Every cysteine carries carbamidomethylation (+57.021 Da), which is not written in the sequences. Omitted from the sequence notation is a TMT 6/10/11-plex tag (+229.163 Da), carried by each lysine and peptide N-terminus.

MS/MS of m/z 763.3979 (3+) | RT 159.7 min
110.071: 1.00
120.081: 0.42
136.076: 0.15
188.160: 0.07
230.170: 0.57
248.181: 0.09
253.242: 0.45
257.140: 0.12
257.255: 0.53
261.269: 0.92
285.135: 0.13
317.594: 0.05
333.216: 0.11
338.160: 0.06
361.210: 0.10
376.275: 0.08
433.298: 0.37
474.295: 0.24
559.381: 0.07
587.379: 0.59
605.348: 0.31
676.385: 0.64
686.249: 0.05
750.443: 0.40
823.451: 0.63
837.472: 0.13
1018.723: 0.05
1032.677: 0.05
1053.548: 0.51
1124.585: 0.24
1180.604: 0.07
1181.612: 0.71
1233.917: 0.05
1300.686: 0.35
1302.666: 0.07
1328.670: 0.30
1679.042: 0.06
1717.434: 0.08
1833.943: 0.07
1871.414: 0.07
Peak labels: 376.275 [y1 +K], 433.298 [y2 +G], 605.348 [y4 +GD], 676.385 [y5 +A], 823.451 [y6 +F], 361.210 [b1 +M], 474.295 [b2 +L], 587.379 [b3 +L], 750.443 [b4 +Y], 837.472 [b5 +S], 1053.548 [b7 +TD], 1124.585 [b8 +A], 1181.612 [b9 +G], 1328.670 [b10 +F], 333.216 [a1], 559.381 [a3], 1300.686 [a10], 257.140 [int FH-CO], 285.135 [int FH], 110.071 [imm H], 120.081 [imm F], 136.076 [imm Y], 230.170 [whole tag]
Potential peptides:
1) MLLYSTDAGFHFAGDGK (firm, 99%)
Mods: only the fixed ones
Elemental formula: C99[13C]8H160N22[15N]2O29S
Intensity explained: 75%
Bond coverage: 14 of 16
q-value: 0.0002
Protein match: Integrin beta (MGAL_10B081460, A0A8B6DS00)
Taxon: Mytilus galloprovincialis
Precursor neutral mass: 2287.172 Da
Stretches of unproven order: T6-D7, G14-D15

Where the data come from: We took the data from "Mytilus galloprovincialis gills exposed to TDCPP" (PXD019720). Sample: Mytilus galloprovincialis. Sample conditions: run type: fraction series; material: gills; mixed conditions: control, solvent control (acetone) and TDCPP 10 µg/L at 7 and 28 days; extract: high pH reversed-phase peptide fraction; fraction: fraction 7. The peptides result from digestion with trypsin. The spectra were recorded on LTQ Orbitrap Elite.